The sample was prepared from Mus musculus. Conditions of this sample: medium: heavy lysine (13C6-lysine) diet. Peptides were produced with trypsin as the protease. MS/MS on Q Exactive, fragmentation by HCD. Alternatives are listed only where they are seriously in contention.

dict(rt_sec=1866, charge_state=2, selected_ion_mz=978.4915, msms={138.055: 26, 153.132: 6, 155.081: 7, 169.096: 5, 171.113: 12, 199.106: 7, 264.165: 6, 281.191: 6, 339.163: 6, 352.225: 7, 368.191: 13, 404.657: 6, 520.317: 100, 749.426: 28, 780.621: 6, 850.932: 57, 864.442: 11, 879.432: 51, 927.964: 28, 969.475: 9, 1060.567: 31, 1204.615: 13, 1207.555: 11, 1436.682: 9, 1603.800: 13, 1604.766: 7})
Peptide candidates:
1) TPGPPSSQGSPVDTQPAAQK(+6) - 99%
Modified residues: a heavy SILAC label on K20
Chemical formula: C76[13C]6H132N24O31
Monoisotopic mass: 1954.9692 Da
Mass error: -0.4 ppm
Cleavages seen: 12 of 19
From protein: Synaptojanin-1 (Synj1, Q8CHC4)
Location: 1075-1094
Observed mass: 1954.968 Da
Order not fixed by the main ion series: P5-Q8, G9-S10, P11-V12, T14-Q15, P16-A17
Peak annotations: y(1) at 153.13, y(2) at 281.19, y(3) at 352.23, y(5) at 520.32, y(7) at 749.43, y(8) at 864.44, y(10) at 1060.57, y(12) at 1204.62, y(16) at 1603.80, y(17)^2 at 850.93, y(18)^2 at 879.43, y(19)^2 at 927.96, b(2) at 199.11, b(13) at 1207.56, b(15) at 1436.68, b(17) at 1604.77, y(2)-NH3 at 264.17, a(2) at 171.11, parent-H2O^2 at 969.48, int. PG at 155.08, int. PA at 169.10, int. GPPS at 339.16, int. QPAA at 368.19